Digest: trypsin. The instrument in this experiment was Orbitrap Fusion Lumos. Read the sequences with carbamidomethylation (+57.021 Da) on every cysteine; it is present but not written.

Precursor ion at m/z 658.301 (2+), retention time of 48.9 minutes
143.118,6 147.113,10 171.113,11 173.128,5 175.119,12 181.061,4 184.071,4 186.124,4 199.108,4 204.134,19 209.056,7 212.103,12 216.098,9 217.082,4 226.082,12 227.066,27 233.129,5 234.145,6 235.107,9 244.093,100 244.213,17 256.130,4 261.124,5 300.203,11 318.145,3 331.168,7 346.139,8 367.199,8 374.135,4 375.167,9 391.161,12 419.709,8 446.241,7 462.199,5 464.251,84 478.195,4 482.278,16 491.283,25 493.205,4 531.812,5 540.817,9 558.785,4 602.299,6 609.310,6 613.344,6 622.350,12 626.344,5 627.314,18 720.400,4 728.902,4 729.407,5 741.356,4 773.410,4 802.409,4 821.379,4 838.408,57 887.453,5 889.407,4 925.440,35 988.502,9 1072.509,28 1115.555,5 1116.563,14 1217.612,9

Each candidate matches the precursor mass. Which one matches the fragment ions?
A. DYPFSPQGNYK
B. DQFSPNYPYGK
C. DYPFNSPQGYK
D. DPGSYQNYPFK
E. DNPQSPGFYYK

Answer B: DQFSPNYPYGK. Tally of matched b and y ions: 2 for A, 13 for B, 2 for C, 1 for D and 1 for E.

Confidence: 99%
Fragment ions: y1 147.113 | y2-H2O 186.124 | y2 204.134 | int. PN 212.103 | a2 216.098 | b2-H2O 226.082 | b2-NH3 227.066 | int. YP-CO 233.129 | int. FS 235.107 | b2 244.093 | int. YP 261.124 | int. PYG 318.145 | y3 367.199 | b3-NH3 374.135 | int. PNY 375.167 | b3 391.161 | y7++ 419.709 | y4-H2O 446.241 | int. SPNY 462.199 | y4 464.251 | b4 478.195 | y5 627.314 | y6 741.356 | y7-NH3 821.379 | y7 838.408 | y8 925.440 | y9 1072.509